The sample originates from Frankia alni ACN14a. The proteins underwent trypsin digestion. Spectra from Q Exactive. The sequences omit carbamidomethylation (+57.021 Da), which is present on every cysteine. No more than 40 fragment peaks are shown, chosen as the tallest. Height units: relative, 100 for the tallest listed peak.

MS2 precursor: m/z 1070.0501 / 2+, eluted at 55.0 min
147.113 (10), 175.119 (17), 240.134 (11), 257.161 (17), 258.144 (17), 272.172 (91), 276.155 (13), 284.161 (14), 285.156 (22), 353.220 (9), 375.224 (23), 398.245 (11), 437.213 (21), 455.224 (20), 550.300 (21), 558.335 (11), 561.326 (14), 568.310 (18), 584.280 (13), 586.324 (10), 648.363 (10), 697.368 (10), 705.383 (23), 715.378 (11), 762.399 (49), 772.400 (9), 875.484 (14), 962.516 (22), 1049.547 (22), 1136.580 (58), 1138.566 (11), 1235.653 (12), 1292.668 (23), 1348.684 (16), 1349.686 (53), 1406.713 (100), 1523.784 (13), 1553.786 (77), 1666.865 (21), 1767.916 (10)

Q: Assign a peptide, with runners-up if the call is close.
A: GGGLSTLFGGGVSSSLGGSSVVEK (prob. 99%)

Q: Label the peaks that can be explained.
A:
y1: 147.113
a4: 257.161
y2-18: 258.144
y2: 276.155
b4: 285.156
y3: 375.224
b6-18: 455.224
y5: 561.326
b7-18: 568.310
b7: 586.324
y6: 648.363
y7: 705.383
b8-18: 715.378
y8: 762.399
b9-18: 772.400
y9: 875.484
y10: 962.516
y11: 1049.547
y12: 1136.580
y13: 1235.653
y14: 1292.668
y15: 1349.686
y16: 1406.713
y17: 1553.786
y18: 1666.865
y19: 1767.916

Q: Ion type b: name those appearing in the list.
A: b4 and b7.